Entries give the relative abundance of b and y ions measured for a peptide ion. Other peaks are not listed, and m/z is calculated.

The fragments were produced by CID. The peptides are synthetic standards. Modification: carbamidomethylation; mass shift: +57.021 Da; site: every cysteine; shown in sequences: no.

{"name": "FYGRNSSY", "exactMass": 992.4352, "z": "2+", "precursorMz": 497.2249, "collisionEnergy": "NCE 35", "peak_list": {"182.081": [180, "y(1)"],"269.113": [70, "y(2)"],"311.139": [200, "b(2)"],"356.145": [10, "y(3)"],"368.160": [30, "b(3)"],"406.688": [70, "b(7)²⁺"],"423.691": [80, "y(7)²⁺"],"470.188": [50, "y(4)"],"524.262": [20, "b(4)"],"626.289": [20, "y(5)"],"638.305": [30, "b(5)"],"683.311": [1000, "y(6)"],"725.337": [100, "b(6)"],"812.369": [270, "b(7)"],"846.374": [80, "y(7)"]}}

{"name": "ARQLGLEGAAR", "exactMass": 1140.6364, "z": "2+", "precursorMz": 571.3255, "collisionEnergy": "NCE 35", "peak_list": {"175.119": [150, "y(1)"],"228.146": [170, "b(2)"],"246.156": [30, "y(2)"],"317.193": [20, "y(3)"],"356.204": [110, "b(3)"],"374.215": [930, "y(4)"],"384.722": [20, "b(7)²⁺"],"413.233": [30, "b(8)²⁺"],"448.751": [170, "b(9)²⁺"],"457.756": [10, "y(9)²⁺"],"469.288": [100, "b(4)"],"484.270": [30, "b(10)²⁺"],"503.257": [220, "y(5)"],"526.310": [100, "b(5)"],"535.807": [50, "y(10)²⁺"],"616.341": [130, "y(6)"],"639.394": [150, "b(6)"],"673.363": [780, "y(7)"],"768.436": [1000, "b(7)"],"786.447": [410, "y(8)"],"825.458": [120, "b(8)"],"896.495": [370, "b(9)"],"914.505": [630, "y(9)"],"967.532": [530, "b(10)"]}}

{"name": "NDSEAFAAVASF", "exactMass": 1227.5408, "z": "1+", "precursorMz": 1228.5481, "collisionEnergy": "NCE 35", "peak_list": {"565.298": [20, "y(6)"],"664.257": [40, "b(6)"],"712.366": [50, "y(7)"],"735.294": [140, "b(7)"],"783.404": [20, "y(8)"],"806.332": [420, "b(8)"],"905.400": [990, "b(9)"],"912.446": [10, "y(9)"],"976.437": [1000, "b(10)"],"999.478": [10, "y(10)"],"1063.469": [920, "b(11)"],"1114.505": [30, "y(11)"]}}

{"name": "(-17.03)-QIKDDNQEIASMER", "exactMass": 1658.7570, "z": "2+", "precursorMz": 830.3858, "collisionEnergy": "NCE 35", "peak_list": {"304.162": [50, "y(2)"],"353.218": [20, "b(3)"],"418.203": [20, "y(7)²⁺"],"435.202": [110, "y(3)"],"468.245": [190, "b(4)"],"522.234": [540, "y(4)"],"539.253": [20, "y(9)²⁺"],"583.272": [350, "b(5)"],"593.271": [1000, "y(5)"],"654.280": [10, "y(11)²⁺"],"678.809": [20, "b(12)²⁺"],"697.315": [100, "b(6)"],"706.355": [590, "y(6)"],"718.328": [420, "y(12)²⁺"],"774.870": [10, "y(13)²⁺"],"835.398": [140, "y(7)"],"954.416": [50, "b(8)"],"963.456": [260, "y(8)"],"1067.500": [80, "b(9)"],"1077.499": [520, "y(9)"],"1138.537": [70, "b(10)"],"1192.526": [310, "y(10)"],"1225.570": [30, "b(11)"],"1307.553": [330, "y(11)"],"1356.610": [10, "b(12)"],"1485.653": [40, "b(13)"]}}